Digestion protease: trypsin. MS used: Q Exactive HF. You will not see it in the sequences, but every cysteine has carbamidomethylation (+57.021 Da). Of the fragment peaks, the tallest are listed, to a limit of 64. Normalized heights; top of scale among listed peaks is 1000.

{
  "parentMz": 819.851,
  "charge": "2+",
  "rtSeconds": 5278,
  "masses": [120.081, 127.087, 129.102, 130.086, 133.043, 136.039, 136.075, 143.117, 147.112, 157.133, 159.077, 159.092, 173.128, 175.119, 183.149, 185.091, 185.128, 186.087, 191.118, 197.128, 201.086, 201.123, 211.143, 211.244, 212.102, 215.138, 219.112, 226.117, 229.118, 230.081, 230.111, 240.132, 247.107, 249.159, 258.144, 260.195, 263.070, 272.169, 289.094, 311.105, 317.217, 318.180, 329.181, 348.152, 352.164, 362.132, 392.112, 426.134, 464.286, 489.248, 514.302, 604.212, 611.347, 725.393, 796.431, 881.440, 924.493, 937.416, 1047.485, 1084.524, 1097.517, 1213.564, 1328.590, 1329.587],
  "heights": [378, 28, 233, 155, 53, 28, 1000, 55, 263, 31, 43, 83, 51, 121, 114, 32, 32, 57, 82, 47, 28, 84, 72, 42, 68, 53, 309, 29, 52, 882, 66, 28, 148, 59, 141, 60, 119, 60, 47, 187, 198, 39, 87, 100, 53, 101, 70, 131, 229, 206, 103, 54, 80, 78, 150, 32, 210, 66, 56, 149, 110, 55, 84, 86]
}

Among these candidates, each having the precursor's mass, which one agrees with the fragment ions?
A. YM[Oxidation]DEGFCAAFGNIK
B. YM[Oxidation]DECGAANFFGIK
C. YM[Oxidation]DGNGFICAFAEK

Answer: B

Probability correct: 99%
Assignments: Y immonium 136.075, F immonium 120.081, y1 147.112, y1-H2O 129.102, y4 464.286, y9 924.493, y3 317.217, b2 311.105, y1-NH3 130.086, y7 796.431, y10 1084.524, b2-CH4SO 247.107, b3 426.134, internal M[Oxidation]D 263.070, b3-CH4SO 362.132, y12 iso1 1329.587, y12 1328.590, y5 611.347, y6 725.393, internal M[Oxidation]DE 392.112, y2 260.195, internal AN 186.087, y11 1213.564, C(cam) immonium 133.043, internal FFG 352.164, internal CGA 289.094, internal FGI 318.180